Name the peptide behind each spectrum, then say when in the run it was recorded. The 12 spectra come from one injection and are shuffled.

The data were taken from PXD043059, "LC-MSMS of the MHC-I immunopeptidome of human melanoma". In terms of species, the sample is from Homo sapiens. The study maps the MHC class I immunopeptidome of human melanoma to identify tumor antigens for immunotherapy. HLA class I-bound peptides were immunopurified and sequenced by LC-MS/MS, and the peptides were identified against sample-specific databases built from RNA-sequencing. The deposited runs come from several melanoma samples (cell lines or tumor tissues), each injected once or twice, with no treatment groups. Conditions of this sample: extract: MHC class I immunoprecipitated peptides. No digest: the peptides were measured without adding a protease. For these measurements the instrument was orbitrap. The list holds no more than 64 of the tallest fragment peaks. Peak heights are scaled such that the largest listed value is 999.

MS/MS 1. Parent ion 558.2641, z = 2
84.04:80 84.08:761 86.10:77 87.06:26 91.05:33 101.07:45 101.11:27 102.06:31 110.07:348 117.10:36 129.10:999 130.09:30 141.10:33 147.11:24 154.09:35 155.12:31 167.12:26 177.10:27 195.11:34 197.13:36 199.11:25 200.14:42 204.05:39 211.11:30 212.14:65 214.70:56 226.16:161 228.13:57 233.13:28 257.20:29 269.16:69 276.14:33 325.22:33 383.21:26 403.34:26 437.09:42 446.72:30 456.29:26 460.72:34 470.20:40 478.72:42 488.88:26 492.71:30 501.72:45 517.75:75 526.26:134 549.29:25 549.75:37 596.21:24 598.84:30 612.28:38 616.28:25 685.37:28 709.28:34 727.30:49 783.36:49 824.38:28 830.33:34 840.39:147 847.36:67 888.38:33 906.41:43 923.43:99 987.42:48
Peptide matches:
1) KM[+15.9949]LDDNNHL: 0.99
Annotation:
84.08  immonium K-NH3
110.07  immonium H
840.39  y7+
526.26  parent-CH4SO++
923.43  y8-CH4SO+
86.10  immonium L/I
269.16  y2+
847.36  b7+
212.14  b2-CH4SO+
727.30  y6+
783.36  b7-CH4SO+
987.42  y8+
612.28  y5+
549.75  parent-NH3++
709.28  y6-H2O+
830.33  b7-NH3+
325.22  b3-CH4SO+
276.14  b2+
492.71  b8++
101.11  a1+
383.21  y3+
87.06  immonium N
tR = 29.9 min

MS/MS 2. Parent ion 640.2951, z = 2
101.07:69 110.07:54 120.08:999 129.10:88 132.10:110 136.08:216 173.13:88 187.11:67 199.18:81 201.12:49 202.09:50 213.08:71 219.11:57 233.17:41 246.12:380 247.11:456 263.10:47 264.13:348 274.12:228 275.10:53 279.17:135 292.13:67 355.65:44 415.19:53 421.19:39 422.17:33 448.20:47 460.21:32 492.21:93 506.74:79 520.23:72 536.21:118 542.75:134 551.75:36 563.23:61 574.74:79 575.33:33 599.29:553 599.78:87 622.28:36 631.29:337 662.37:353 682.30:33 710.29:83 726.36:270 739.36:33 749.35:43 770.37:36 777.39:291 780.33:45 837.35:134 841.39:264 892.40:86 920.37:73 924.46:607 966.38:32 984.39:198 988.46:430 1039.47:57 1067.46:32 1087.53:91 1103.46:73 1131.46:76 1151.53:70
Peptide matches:
1) QYFDSRGM[+15.9949]FI: 0.99
Annotation:
120.08  immonium F
924.46  y8-CH4SO+
988.46  y8+
662.37  y6-CH4SO+
264.13  a2+
631.29  parent-H2O++
777.39  y7-CH4SO+
726.36  y6+
841.39  y7+
274.12  b2-H2O+
136.08  immonium Y
984.39  b8-NH3+
279.17  y2+
837.35  b7-NH3+
536.21  b4-H2O+
132.10  y1+
492.21  b8-H2O++
1087.53  y9-CH4SO+
574.74  b9++
1131.46  b9-NH3+
1151.53  y9+
101.07  a1+
292.13  b2+
275.10  b2-NH3+
263.10  int FD
448.20  int SRGM[+15.9949]
780.33  b6-NH3+
421.19  b3-H2O+
575.33  y5-CH4SO+
422.17  b3-NH3+
tR = 71.4 min

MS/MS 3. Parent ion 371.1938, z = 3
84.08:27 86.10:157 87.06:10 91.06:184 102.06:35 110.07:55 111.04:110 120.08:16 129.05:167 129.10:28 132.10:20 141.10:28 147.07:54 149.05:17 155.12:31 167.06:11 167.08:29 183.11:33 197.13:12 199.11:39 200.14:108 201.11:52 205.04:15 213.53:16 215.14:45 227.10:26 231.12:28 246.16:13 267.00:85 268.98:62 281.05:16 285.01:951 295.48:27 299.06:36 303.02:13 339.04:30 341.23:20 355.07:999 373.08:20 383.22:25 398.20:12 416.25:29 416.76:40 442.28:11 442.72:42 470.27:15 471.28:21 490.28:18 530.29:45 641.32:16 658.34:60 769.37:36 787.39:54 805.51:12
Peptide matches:
1) NLPEQFHRA: 0.99
Annotation:
86.10  immonium L/I
200.14  a2+
658.34  y5+
110.07  immonium H
787.39  y6+
530.29  y4+
442.72  y7++
769.37  y6-H2O+
102.06  immonium E
295.48  y7+++
383.22  y3+
641.32  y5-NH3+
120.08  immonium F
246.16  y2+
87.06  a1+
tR = 41.1 min

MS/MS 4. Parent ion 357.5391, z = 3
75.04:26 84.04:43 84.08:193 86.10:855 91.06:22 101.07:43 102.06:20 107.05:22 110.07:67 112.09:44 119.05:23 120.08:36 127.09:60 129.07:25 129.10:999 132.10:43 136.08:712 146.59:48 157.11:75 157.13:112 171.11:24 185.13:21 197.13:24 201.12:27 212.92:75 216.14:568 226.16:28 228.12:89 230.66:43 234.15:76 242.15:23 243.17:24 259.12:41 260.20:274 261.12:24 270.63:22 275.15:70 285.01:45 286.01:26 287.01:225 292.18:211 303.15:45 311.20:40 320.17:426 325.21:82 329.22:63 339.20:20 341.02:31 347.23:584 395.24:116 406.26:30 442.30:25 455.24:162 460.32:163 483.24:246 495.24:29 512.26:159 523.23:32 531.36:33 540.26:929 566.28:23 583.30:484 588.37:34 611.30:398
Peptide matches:
1) RYYGAISKL: 0.99
Annotation:
540.26  b4+
86.10  immonium L/I
136.08  immonium Y
347.23  y3+
216.14  int SK
583.30  a5+
320.17  b2+
611.30  b5+
260.20  y2+
483.24  b3+
292.18  a2+
84.08  immonium K-NH3
460.32  y4+
455.24  a3+
512.26  a4+
157.13  int AI-CO
329.22  y3-H2O+
303.15  b2-NH3+
112.09  immonium R-NH3
101.07  int GA-CO
132.10  y1+
230.66  y4++
588.37  y6+
531.36  y5+
523.23  b4-NH3+
201.12  int IS
442.30  y4-H2O+
129.07  int GA
243.17  y2-NH3+
242.15  int GAI
270.63  b4++
185.13  int AI
tR = 50.6 min

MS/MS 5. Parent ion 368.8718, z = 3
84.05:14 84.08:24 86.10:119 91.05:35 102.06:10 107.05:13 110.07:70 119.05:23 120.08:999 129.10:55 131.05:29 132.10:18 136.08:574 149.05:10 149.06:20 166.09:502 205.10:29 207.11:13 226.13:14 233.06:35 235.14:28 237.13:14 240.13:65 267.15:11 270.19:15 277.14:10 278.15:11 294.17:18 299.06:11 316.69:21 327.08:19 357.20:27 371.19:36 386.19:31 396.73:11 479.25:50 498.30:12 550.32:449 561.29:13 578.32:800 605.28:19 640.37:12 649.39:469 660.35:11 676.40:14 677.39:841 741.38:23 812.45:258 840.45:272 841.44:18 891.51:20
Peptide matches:
1) HRGQVVYVF: 0.99
Annotation:
120.08  immonium F
677.39  b6+
578.32  b5+
136.08  immonium Y
166.09  y1+
649.39  a6+
550.32  a5+
840.45  b7+
812.45  a7+
110.07  immonium H
240.13  b4++
479.25  b4+
294.17  b2+
84.05  immonium Q-NH3
561.29  b5-NH3+
660.35  b6-NH3+
277.14  b2-NH3+
tR = 60.0 min

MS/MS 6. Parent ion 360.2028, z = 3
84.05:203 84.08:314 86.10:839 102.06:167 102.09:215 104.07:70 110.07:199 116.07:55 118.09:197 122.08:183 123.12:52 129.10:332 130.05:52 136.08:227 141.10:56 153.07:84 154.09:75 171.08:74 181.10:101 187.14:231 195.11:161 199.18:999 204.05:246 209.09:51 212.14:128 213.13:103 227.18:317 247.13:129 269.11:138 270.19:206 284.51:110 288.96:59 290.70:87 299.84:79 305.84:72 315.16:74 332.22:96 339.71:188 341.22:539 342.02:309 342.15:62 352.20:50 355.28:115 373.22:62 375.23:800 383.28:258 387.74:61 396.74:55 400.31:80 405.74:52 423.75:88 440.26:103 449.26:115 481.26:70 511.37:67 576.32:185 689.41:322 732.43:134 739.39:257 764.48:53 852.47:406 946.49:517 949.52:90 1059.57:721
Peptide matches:
1) RLIKSM[+15.9949]ESV: 0.98
Annotation:
86.10  immonium L/I
84.08  immonium K-NH3
383.28  b3+
270.19  b2+
84.05  immonium E-H2O
118.09  y1+
102.06  immonium E
355.28  a3+
290.70  b5-H2O++
481.26  b8++
511.37  b4+
373.22  b6++
tR = 32.2 min

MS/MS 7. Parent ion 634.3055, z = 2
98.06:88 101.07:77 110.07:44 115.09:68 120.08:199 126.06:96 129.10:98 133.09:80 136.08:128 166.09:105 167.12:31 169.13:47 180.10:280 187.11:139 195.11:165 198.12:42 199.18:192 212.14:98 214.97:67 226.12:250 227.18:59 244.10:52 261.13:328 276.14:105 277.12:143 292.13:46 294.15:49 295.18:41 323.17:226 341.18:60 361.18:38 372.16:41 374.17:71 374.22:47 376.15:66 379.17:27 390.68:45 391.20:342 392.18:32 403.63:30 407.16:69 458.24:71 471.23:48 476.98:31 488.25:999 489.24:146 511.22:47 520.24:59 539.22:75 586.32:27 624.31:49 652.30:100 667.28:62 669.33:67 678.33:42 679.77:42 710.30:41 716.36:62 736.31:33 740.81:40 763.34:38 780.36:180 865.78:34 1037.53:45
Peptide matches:
1) LM[+15.9949]LDYQPPQF: 0.99
Annotation:
488.25  y4+
391.20  y3+
261.13  b2+
226.12  int QP
323.17  int QPP
120.08  immonium F
780.36  b6+
195.11  int PP
489.24  b4+
277.12  y2-NH3+
136.08  immonium Y
166.09  y1+
276.14  y2-H2O+
652.30  b5+
101.07  immonium Q
539.22  int M[+15.9949]LDY
374.17  y3-NH3+
407.16  int DYQ
376.15  int M[+15.9949]LD
716.36  b6-CH4SO+
520.24  int LDYQ
624.31  a5+
294.15  y2+
471.23  b4-H2O+
292.13  int YQ
198.12  int QP-CO
763.34  b6-NH3+
392.18  int LDY
167.12  int PP-CO
tR = 89.1 min

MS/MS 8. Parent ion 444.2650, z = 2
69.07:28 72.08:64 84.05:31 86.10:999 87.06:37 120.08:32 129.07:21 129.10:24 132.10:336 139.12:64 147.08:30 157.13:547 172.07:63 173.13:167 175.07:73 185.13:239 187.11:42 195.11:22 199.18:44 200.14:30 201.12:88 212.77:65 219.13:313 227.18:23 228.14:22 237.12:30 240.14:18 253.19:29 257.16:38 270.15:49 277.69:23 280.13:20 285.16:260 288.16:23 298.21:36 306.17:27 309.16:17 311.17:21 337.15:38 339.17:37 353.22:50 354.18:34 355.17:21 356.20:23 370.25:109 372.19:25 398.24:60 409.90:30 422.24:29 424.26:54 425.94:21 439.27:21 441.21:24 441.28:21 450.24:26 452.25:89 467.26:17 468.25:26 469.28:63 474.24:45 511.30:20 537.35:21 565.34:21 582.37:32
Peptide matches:
1) ALLGNISSI: 0.90
2) QNILLSSL: 0.05
Annotation for the leading candidate:
86.10  immonium L/I
157.13  a2+
132.10  y1+
219.13  y2+
285.16  int LGN
185.13  b2+
452.25  b5-NH3+
201.12  y2-H2O+
175.07  int SS
469.28  b5+
172.07  int GN
398.24  int LLGN
199.18  int LL-CO
87.06  immonium N
298.21  b3+
582.37  b6+
200.14  int NI-CO
147.08  int SS-CO
306.17  y3+
372.19  int GNIS
227.18  int LL
288.16  y3-H2O+
228.14  int NI
441.28  a5+
565.34  b6-NH3+
tR = 87.9 min

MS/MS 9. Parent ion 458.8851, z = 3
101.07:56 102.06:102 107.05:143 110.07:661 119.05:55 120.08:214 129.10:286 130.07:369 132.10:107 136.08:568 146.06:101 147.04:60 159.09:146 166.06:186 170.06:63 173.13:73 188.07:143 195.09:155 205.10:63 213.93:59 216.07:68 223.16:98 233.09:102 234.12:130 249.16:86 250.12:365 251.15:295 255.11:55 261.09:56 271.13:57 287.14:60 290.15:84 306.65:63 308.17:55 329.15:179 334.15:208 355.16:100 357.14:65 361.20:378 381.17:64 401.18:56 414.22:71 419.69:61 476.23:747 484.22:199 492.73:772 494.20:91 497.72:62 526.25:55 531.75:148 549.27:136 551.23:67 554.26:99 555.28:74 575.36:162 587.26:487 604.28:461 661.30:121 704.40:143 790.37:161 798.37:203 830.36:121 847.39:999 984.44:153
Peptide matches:
1) NYIHGWQDRW: 0.99
Annotation:
847.39  y6+
492.73  y7++
476.23  y3+
110.07  immonium H
136.08  immonium Y
587.26  y4-NH3+
604.28  y4+
361.20  y2+
250.12  a2+
251.15  int IH
484.22  y7-NH3++
790.37  y5+
195.09  int HG
984.44  y7+
159.09  immonium W
549.27  y8++
830.36  y6-NH3+
223.16  int IH-CO
414.22  int YIH
381.17  int HGW
205.10  y1+
101.07  immonium Q
261.09  b2-NH3+
308.17  int IHG
tR = 63.7 min

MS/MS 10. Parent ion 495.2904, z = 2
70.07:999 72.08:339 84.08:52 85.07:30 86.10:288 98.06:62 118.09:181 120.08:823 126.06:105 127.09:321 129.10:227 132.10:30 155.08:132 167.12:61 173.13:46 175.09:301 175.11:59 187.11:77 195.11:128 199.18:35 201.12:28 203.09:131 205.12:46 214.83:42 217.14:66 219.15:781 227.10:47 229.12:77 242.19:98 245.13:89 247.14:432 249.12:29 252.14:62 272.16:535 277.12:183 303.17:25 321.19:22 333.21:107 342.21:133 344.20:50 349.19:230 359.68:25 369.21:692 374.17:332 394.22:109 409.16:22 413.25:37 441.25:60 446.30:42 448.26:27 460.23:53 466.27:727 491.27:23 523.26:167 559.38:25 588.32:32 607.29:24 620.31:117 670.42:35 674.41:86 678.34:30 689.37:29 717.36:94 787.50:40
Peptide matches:
1) AMLDLLKSV: 0.99
Annotation:
72.08  immonium V
175.09  a2+
86.10  immonium L/I
118.09  y1+
203.09  b2+
333.21  y3+
674.41  y6+
187.11  y2-H2O+
84.08  immonium K-NH3
205.12  y2+
446.30  y4+
787.50  y7+
559.38  y5+
tR = 92.4 min

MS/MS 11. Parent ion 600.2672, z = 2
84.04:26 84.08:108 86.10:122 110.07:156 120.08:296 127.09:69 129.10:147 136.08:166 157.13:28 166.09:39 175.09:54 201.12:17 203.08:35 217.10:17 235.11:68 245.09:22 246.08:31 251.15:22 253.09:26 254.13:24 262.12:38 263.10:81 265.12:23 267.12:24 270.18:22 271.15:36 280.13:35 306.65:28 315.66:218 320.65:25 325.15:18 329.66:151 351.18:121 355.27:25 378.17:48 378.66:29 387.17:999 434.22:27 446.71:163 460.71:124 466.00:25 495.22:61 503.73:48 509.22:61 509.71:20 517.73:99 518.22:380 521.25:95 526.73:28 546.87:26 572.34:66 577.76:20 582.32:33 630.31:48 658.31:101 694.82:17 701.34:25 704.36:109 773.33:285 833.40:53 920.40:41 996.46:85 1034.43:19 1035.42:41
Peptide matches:
1) NRYSHDFNF: 0.99
Annotation:
387.17  b6++
120.08  immonium F
773.33  b6+
136.08  immonium Y
110.07  immonium H
329.66  b5++
460.71  b7++
658.31  b5+
517.73  b8++
521.25  b4+
263.10  y2-NH3+
509.22  b8-NH3++
630.31  a5+
920.40  b7+
166.09  y1+
262.12  y2-H2O+
271.15  b2+
280.13  y2+
378.66  b6-NH3++
434.22  b3+
253.09  int HD
320.65  b5-H2O++
254.13  b2-NH3+
tR = 53.2 min

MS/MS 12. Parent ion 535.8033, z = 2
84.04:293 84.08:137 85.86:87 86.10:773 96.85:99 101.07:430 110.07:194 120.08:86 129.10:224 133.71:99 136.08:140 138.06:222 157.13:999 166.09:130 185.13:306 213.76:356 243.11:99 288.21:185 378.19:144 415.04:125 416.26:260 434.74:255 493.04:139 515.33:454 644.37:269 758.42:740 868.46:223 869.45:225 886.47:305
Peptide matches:
1) ALQNEVQRL: 0.99
Annotation:
157.13  a2+
86.10  immonium L/I
758.42  y6+
515.33  y4+
101.07  immonium Q
185.13  b2+
886.47  y7+
84.04  immonium E-H2O
644.37  y5+
416.26  y3+
434.74  y7-H2O++
869.45  y7-NH3+
868.46  y7-H2O+
288.21  y2+
243.11  int QN
tR = 54.2 min